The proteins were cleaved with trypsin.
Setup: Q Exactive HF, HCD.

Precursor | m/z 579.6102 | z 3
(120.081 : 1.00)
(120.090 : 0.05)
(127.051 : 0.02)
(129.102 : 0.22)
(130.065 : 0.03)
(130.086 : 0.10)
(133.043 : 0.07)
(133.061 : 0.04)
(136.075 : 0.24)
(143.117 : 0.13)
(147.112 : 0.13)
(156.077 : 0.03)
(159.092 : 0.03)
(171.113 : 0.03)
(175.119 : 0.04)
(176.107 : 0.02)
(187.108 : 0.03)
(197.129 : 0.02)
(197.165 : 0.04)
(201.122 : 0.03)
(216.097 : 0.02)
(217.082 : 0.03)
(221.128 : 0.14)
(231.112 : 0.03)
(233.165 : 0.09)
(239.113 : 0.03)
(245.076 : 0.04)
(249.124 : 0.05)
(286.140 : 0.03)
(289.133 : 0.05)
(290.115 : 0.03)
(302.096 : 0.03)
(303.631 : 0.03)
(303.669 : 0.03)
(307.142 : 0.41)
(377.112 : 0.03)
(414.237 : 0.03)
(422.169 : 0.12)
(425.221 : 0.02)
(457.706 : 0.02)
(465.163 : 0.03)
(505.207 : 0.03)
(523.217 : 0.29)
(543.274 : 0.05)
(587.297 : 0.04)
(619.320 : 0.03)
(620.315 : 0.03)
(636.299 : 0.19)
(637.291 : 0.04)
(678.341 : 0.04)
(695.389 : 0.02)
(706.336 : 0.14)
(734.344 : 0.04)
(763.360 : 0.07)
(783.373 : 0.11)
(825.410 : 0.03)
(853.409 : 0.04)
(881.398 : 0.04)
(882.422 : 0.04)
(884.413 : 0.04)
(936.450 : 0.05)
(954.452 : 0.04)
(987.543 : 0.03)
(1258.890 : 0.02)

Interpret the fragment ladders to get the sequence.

The 3+ precursor ion, m/z 579.6102, has neutral mass 1735.809 Da.

y fragments, read from the C-terminus, starting with one water and one proton (19.018):
y1 147.112: +128.094 = K
y2 307.142: +160.030 = C(+57.02)
y3 422.169: +115.027 = D
y4 523.217: +101.048 = T
y5 636.299: +113.082 = L/I
y6 783.373: +147.074 = F
y7 884.413: +101.040 = T
Delta mass, final y ion to intact peptide (MH+): 852.40 = an unresolved gap

b ions in order from the N-terminus, measured from a proton (1.007):
b 414.237: +413.230 = an unresolved gap
b 543.274: +129.037 = E
b 706.336: +163.062 = Y
b 853.409: +147.073 = F
b 954.452: +101.043 = T

So far the sequence reads {413.230}EYFTFLTDC[+57.0215]K, with masses in place of the unread parts. I and L are not distinguished.

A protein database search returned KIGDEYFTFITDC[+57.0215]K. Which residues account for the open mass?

- KIGD: calculated 413.227, observed 413.230
Calculated mass 1735.813 Da; observed 1735.809 Da.

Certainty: 0.99
Fragment assignments: 120.081: Imm-F, 307.142: y2+, 523.217: y4+, 136.075: Imm-Y, 129.102: y1-H2O+, 636.299: y5+, 221.128: int. FT-CO, 706.336: b6+, 147.112: y1+, 143.117: int. IG-CO, 422.169: y3+, 783.373: y6+, 130.086: y1-NH3+, 133.043: Imm-C(cam), 543.274: b5+, 289.133: y2-H2O+, 936.450: b8-H2O+, 249.124: int. FT, 245.076: int. DE, 853.409: b7+, 954.452: b8+, 884.413: y7+, 678.341: a6+, 302.096: int. GDE, 377.112: int. TDC[+57.0215], 231.112: int. FT-H2O, 505.207: y4-H2O+, 171.113: int. IG, 465.163: int. GDEY, 290.115: y2-NH3+, 217.082: int. TD, 825.410: a7+, 414.237: b4+, 286.140: int. IGD